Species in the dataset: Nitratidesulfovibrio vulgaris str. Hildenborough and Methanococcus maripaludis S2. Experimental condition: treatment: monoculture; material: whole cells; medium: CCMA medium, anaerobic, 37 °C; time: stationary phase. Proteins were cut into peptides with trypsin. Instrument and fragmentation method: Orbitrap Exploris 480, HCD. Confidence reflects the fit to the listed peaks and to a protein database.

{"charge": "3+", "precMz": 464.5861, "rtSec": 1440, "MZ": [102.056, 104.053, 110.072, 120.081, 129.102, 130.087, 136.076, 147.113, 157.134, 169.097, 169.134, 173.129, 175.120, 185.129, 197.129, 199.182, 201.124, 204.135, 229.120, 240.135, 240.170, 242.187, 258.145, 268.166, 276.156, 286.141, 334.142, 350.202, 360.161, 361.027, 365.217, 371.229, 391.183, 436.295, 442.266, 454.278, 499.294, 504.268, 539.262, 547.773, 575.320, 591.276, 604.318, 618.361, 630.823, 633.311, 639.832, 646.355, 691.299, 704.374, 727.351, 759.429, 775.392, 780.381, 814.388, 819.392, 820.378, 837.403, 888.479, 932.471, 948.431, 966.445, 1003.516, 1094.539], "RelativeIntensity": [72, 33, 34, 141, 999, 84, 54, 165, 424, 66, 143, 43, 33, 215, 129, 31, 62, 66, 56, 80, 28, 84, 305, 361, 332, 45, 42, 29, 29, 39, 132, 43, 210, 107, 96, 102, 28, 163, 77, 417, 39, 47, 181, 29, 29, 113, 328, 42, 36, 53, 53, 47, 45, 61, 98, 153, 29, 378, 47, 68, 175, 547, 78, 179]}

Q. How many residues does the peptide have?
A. Residue count: 12.

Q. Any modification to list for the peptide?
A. No, nothing to report.

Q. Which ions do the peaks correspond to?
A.
147.113 y1
276.156 y2
391.183 y3
504.268 y4
633.311 y5
780.381 y6
837.403 y7
966.445 y8
1094.539 y9
547.773 y9²⁺
604.318 y10²⁺
639.832 y11²⁺
185.129 b2
888.479 b8
129.102 y1-H2O
130.087 y1-NH3
258.145 y2-H2O
819.392 y7-H2O
820.378 y7-NH3
948.431 y8-H2O
539.262 y9-NH3²⁺
630.823 y11-H2O²⁺
157.134 a2
201.124 int ID-CO
229.120 int ID
242.187 int LK
334.142 int EGF
371.229 int LKE
442.266 int ALKE
102.056 immonium E
120.081 immonium F

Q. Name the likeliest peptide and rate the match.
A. IALKEGFEIDEK
Estimated probability: 0.99